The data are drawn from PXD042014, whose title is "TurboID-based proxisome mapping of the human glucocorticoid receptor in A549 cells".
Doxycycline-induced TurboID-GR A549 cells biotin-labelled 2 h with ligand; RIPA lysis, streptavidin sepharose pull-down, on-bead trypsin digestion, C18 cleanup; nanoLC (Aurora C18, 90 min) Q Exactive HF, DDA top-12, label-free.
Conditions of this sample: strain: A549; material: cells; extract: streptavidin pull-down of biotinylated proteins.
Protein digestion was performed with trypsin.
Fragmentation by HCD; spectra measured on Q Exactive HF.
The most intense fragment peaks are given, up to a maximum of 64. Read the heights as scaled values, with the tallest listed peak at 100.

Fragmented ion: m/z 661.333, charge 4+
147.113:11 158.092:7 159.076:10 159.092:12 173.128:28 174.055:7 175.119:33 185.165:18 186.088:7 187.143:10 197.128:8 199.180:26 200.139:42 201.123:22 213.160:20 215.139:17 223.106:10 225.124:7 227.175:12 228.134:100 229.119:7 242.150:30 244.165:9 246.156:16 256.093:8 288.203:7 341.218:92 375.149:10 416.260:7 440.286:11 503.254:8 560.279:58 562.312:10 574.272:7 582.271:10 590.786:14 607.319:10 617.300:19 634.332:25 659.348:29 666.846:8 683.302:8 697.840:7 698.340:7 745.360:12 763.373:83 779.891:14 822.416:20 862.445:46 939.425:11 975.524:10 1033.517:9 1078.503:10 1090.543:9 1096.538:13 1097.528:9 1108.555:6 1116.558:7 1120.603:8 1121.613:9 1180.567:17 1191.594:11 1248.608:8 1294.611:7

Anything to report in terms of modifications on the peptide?
Affirmative: oxidation on M10 and dioxidation on W19.

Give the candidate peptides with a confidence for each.
LQVEHPVTEM[Oxidation]ITGTDLVEW[Dioxidation]QLR (high, 90%)

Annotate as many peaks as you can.
| m/z | ion |
|---|---|
| 228.134 | int QV |
| 341.218 | b3 |
| 763.373 | y5 |
| 862.445 | y6 |
| 200.139 | int QV-28 |
| 175.119 | y1 |
| 242.150 | b2 |
| 173.128 | int VT-28 |
| 634.332 | y4 |
| 201.123 | int VT |
| 213.160 | int LV |
| 617.300 | y4-17 |
| 185.165 | int LV-28 |
| 215.139 | int IT |
| 1180.567 | b10 |
| 590.786 | b10^2 |
| 745.360 | y5-18 |
| 159.092 | W immonium |
| 1191.594 | y9 |
| 1078.503 | y18-17^2 |
| 607.319 | b5 |
| 187.143 | int IT-28 |
| 975.524 | y7 |
| 159.076 | int TG |
| 582.271 | b10-17^2 |
| 375.149 | int TGTD |
| 1033.517 | b9 |
| 1090.543 | y8 |
| 197.128 | int PV |
| 1248.608 | y10 |
| 229.119 | int VE |
| 158.092 | y1-17 |
| 225.124 | b2-17 |
| 698.340 | b12^2 M+1 |
| 697.840 | b12^2 |
| 416.260 | y3 |
| 288.203 | y2 |

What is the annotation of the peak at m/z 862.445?
That's y6 at m/z 862.445, in other words the last 6 residues (VEWQLR), charge 1+.

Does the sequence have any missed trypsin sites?
Missed sites: 0.

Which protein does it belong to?
Methylcrotonoyl-CoA carboxylase subunit alpha, mitochondrial (MCCC1, Q96RQ3), residues 340 to 361.

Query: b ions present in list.
b2, b3, b5, b9, b10 and b12.